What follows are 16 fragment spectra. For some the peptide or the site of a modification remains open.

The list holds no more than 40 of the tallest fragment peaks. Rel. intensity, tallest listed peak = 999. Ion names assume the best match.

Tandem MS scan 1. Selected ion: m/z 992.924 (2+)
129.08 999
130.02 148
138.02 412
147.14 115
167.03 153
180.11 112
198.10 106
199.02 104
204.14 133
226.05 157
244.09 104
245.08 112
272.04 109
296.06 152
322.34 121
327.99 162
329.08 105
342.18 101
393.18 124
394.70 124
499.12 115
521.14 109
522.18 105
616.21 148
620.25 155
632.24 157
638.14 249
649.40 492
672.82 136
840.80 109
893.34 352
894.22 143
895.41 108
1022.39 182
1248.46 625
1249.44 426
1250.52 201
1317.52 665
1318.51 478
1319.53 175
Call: not identified
Observed mass: 1983.833 Da

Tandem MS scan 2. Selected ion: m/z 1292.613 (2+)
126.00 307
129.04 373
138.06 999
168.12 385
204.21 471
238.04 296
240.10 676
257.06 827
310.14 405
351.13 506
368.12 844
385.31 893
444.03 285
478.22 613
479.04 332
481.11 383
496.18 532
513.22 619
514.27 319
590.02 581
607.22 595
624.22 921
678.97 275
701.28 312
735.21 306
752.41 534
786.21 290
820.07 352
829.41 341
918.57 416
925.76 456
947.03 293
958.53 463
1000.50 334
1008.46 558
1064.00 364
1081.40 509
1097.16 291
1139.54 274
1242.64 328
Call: no reliable match
Observed mass: 2583.211 Da

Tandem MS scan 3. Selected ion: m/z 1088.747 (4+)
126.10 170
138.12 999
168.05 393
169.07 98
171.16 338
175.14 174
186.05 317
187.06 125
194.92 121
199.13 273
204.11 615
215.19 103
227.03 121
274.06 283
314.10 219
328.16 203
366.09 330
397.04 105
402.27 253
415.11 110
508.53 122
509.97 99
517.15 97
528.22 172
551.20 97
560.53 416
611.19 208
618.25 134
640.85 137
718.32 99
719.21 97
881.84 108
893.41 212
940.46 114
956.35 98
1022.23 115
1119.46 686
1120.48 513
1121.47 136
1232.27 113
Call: unknown
Observed mass: 4350.959 Da

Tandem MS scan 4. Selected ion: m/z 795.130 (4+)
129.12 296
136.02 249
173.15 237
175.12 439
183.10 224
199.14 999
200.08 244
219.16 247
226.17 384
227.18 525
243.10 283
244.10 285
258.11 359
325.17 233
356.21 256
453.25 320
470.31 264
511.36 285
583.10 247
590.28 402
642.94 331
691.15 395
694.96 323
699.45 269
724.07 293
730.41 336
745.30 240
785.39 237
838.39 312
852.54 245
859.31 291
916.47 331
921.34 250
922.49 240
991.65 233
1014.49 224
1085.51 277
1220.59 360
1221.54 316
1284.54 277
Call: none found
Observed mass: 3176.491 Da

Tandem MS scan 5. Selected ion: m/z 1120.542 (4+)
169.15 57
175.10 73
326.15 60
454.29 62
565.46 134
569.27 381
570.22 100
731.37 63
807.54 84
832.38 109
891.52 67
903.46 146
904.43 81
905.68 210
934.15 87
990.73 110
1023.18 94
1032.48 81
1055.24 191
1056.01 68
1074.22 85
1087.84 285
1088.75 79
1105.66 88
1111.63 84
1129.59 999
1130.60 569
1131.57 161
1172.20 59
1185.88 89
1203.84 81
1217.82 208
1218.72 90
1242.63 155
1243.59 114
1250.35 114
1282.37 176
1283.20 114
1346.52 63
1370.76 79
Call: no reliable match
Observed mass: 4478.139 Da

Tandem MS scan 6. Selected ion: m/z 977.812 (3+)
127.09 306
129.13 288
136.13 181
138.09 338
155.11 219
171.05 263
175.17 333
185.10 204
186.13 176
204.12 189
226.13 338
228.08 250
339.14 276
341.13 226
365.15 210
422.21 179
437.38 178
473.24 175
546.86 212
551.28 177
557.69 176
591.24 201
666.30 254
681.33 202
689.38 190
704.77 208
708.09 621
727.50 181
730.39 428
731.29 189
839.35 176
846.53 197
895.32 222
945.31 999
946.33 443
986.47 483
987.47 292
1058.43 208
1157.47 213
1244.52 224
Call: no peptide assigned
Observed mass: 2930.414 Da

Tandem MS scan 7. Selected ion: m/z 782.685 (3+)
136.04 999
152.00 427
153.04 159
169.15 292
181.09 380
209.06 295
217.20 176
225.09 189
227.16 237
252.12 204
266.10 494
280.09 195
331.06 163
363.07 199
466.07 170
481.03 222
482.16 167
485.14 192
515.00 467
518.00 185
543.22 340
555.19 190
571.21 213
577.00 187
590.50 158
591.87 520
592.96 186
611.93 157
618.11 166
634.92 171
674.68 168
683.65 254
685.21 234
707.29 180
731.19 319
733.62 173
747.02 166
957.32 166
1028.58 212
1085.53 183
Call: unidentified
Observed mass: 2345.033 Da

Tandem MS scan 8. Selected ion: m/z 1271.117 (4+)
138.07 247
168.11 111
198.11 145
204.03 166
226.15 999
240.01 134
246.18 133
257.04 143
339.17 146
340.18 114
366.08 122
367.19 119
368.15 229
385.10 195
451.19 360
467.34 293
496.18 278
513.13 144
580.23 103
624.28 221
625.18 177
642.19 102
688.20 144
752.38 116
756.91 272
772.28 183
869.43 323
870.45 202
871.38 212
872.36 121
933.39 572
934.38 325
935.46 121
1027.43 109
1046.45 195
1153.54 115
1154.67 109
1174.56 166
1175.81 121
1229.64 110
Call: none found
Observed mass: 5080.439 Da

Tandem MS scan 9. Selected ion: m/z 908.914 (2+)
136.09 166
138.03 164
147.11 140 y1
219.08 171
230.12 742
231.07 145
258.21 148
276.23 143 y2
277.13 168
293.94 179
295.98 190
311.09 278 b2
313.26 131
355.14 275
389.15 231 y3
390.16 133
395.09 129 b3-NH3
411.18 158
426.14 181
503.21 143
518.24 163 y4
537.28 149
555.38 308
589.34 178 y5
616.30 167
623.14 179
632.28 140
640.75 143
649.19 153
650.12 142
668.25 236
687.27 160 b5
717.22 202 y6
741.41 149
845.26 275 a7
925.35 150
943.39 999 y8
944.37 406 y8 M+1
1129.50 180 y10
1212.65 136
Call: YM[Oxidation]TQM[Oxidation]SVPEQAELEK isolated at M+1 (99%)
Intensity explained: 40%; Bonds covered: 9 of 14; Observed mass: 1815.813 Da (M+1 peak)

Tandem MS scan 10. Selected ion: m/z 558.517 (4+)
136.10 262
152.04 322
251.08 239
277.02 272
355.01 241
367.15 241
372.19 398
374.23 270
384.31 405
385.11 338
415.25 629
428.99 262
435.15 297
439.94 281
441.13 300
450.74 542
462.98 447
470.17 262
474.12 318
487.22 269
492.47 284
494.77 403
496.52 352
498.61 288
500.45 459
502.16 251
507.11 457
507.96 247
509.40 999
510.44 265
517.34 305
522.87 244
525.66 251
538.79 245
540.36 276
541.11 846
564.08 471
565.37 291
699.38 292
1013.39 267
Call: unassigned
Observed mass: 2230.039 Da

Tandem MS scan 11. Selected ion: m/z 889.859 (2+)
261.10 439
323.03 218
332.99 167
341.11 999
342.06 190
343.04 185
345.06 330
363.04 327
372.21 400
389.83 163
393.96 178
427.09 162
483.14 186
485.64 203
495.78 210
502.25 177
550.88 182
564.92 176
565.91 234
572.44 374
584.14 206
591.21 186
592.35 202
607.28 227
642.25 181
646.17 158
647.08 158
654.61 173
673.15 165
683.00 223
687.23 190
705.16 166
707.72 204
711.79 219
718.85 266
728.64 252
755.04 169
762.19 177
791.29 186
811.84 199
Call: unidentified
Observed mass: 1777.703 Da

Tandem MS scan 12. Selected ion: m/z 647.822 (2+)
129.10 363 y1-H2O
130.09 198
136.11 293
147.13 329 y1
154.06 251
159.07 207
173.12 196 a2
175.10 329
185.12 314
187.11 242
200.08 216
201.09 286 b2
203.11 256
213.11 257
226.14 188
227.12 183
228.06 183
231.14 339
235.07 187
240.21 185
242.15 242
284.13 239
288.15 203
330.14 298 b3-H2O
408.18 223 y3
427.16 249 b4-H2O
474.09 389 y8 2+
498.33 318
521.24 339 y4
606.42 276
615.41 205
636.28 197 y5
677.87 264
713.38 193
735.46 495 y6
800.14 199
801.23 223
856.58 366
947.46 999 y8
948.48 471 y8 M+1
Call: ISM[Oxidation]PDVDLNFK (99%)
Intensity explained: 42%; Bonds covered: 7 of 10; Observed mass: 1293.629 Da

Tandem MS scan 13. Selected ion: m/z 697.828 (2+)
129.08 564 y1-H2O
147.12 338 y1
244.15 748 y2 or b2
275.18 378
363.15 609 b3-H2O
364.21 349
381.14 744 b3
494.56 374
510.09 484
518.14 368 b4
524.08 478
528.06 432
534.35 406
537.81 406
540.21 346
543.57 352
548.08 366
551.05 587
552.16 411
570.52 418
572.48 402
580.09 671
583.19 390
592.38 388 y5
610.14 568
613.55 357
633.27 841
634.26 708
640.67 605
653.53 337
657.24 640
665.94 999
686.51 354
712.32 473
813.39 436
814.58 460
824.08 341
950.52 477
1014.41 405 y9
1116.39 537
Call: NEHHTALSNM[Oxidation]PK (99%)
Intensity explained: 21%; Bonds covered: 4 of 11; Observed mass: 1393.641 Da

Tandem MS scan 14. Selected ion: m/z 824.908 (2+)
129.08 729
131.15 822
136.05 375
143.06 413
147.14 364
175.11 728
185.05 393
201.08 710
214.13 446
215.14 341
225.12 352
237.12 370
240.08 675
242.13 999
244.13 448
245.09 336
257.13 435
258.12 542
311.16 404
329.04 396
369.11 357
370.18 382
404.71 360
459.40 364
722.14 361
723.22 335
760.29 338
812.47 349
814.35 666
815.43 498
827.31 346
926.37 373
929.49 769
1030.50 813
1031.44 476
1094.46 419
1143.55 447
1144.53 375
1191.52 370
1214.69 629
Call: unknown
Observed mass: 1647.801 Da

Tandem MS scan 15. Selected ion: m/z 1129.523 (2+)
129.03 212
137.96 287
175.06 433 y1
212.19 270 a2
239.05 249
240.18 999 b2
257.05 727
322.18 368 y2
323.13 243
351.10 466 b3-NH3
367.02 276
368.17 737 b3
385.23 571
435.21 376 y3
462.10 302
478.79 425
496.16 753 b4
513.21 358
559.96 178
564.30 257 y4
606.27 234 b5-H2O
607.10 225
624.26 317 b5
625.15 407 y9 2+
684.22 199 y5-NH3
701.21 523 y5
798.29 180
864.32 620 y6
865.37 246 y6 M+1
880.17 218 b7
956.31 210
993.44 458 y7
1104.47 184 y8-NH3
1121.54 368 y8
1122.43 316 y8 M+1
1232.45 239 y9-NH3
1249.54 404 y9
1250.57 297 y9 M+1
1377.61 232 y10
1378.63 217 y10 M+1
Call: [Gln->pyro-Glu]-QQQQQQQQQQEYHELFR isolated at M+1 (95%)
Intensity explained: 70%; Bonds covered: 14 of 16; Observed mass: 2257.031 Da (M+1 peak)

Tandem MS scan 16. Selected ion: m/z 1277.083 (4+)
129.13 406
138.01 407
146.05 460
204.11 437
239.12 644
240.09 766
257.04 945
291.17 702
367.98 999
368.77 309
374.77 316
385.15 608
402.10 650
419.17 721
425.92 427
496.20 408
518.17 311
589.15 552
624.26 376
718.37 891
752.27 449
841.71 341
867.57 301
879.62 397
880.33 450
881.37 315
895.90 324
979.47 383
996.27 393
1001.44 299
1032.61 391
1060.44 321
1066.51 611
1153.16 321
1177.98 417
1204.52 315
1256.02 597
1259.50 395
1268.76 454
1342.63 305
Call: no reliable match
Observed mass: 5104.303 Da

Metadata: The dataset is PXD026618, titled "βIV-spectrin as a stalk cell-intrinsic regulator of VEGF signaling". Source organism: Mus musculus. For these measurements the instrument was Orbitrap Fusion Lumos. MS2 resolution: low (0.5 m/z tolerance).